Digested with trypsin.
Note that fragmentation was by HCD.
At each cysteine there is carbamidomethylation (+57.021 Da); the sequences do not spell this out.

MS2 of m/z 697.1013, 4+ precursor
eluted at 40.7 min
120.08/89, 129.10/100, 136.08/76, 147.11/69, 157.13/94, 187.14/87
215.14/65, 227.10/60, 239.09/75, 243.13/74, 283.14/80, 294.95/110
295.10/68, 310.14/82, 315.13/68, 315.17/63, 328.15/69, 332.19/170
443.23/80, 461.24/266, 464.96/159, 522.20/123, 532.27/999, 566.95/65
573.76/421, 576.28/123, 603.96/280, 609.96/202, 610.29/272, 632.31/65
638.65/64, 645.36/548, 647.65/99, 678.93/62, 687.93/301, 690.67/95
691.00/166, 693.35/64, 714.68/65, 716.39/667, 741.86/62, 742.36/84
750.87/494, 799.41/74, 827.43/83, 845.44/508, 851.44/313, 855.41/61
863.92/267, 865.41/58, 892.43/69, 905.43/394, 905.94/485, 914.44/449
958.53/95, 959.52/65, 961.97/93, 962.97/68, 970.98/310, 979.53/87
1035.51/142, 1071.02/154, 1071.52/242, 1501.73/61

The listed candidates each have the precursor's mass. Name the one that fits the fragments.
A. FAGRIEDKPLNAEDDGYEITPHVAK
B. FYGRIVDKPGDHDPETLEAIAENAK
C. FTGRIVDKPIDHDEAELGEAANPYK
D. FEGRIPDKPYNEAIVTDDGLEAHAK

Choice B, FYGRIVDKPGDHDPETLEAIAENAK. Matching the b and y ions to the spectrum gives 1 for A, 22 for B, 2 for C and 2 for D.

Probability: 99%
Interpreted peaks:
120.08  F immonium
129.10  y(1)-H2O
136.08  Y immonium
147.11  y(1)
187.14  int. TL-CO
215.14  int. TL
227.10  int. PE
243.13  int. LE
283.14  a(2)
310.14  int. PET-H2O
315.13  int. AEN
315.17  y(3)-NH3
328.15  int. PET
332.19  y(3)
443.23  y(4)-H2O
461.24  y(4)
522.20  int. PGDHD
532.27  y(5)
576.28  b(15) 3+
609.96  b(16) 3+
610.29  b(16) 3+ 13C
645.36  y(6)
647.65  b(17) 3+
690.67  b(18) 3+
691.00  b(18) 3+ 13C
693.35  b(12) 2+
716.39  y(7)
741.86  b(13)-H2O 2+
742.36  b(13)-NH3 2+
750.87  b(13) 2+
827.43  y(8)-H2O
845.44  y(8)
851.44  b(7)
855.41  y(16) 2+
863.92  b(15) 2+
905.43  b(16)-H2O 2+
905.94  b(16)-NH3 2+
914.44  b(16) 2+
958.53  y(9)
961.97  b(17)-H2O 2+
970.98  b(17) 2+
979.53  b(8)
1035.51  b(18) 2+
1071.02  b(19) 2+
1071.52  b(19) 2+ 13C